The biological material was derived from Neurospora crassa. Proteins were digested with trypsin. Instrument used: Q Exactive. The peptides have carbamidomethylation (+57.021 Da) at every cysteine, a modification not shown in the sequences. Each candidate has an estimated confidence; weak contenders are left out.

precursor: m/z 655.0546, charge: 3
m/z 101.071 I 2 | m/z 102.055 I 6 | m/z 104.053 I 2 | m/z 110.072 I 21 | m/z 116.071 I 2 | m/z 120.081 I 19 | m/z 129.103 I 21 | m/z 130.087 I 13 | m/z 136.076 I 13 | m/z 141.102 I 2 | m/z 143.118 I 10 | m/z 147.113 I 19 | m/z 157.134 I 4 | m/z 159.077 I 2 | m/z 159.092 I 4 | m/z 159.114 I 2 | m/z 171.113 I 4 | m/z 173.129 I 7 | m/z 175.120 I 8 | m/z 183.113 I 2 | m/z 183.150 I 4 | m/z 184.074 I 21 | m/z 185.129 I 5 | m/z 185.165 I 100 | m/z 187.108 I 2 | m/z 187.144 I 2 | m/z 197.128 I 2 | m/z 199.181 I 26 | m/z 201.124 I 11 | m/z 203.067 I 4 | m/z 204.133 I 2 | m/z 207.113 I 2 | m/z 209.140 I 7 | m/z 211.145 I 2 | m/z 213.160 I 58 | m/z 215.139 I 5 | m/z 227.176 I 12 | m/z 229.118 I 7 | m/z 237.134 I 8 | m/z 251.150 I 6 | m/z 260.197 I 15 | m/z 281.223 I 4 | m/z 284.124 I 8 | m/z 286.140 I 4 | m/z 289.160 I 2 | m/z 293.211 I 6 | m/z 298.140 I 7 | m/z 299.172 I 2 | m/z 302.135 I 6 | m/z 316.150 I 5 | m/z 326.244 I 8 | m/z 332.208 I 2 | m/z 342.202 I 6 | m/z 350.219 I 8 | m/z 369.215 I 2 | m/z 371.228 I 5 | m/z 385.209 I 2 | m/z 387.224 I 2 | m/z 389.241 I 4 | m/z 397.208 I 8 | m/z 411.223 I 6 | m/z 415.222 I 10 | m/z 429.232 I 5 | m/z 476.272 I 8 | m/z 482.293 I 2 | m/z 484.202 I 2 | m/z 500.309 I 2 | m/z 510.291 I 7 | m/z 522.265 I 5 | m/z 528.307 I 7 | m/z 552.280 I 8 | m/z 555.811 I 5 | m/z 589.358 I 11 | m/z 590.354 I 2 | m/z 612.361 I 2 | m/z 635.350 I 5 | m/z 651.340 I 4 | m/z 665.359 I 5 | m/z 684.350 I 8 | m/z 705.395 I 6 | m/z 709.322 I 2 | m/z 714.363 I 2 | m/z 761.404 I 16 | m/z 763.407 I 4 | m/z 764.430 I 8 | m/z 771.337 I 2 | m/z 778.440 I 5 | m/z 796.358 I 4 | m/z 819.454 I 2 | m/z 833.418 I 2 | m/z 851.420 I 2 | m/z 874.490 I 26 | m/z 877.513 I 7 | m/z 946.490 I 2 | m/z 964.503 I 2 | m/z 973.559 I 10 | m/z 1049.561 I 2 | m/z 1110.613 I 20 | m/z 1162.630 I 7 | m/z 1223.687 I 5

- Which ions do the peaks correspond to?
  {"147.113": "y(1)", "260.197": "y(2)", "389.241": "y(3)", "476.272": "y(4)", "589.358": "y(5)", "761.404": "y(7)", "874.490": "y(8)", "973.559": "y(9)", "1110.613": "y(10)", "555.811": "y(10)²⁺", "1223.687": "y(11)", "612.361": "y(11)²⁺", "819.454": "y(15)²⁺", "213.160": "b(2)", "326.244": "b(3)", "129.103": "y(1)-H2O", "130.087": "y(1)-NH3", "371.228": "y(3)-H2O", "429.232": "y(8)-NH3²⁺", "185.165": "a(2)", "143.118": "int(LG-CO)", "159.114": "int(SV-CO)", "171.113": "int(LG)", "173.129": "int(IS-CO)", "183.113": "int(IS-H2O)", "187.108": "int(SV)", "199.181": "int(II-CO)", "201.124": "int(IS)", "203.067": "int(DS)", "209.140": "int(HV-CO)", "227.176": "int(II)", "229.118": "int(ID)", "237.134": "int(HV)", "251.150": "int(IH)", "284.124": "int(DSV-H2O)", "286.140": "int(LGD)", "298.140": "int(IDS-H2O)", "302.135": "int(DSV)", "316.150": "int(IDS)", "342.202": "int(IID)", "350.219": "int(VIH)", "385.209": "int(VLGD)", "415.222": "int(IDSV)", "102.055": "imm. E", "110.072": "imm. H"}

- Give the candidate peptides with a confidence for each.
  LVIIDSVIHVLGDISEIK, very high, 99%

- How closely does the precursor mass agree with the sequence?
  Calculation gives m/z 655.0540, hence an error of +0.9 ppm.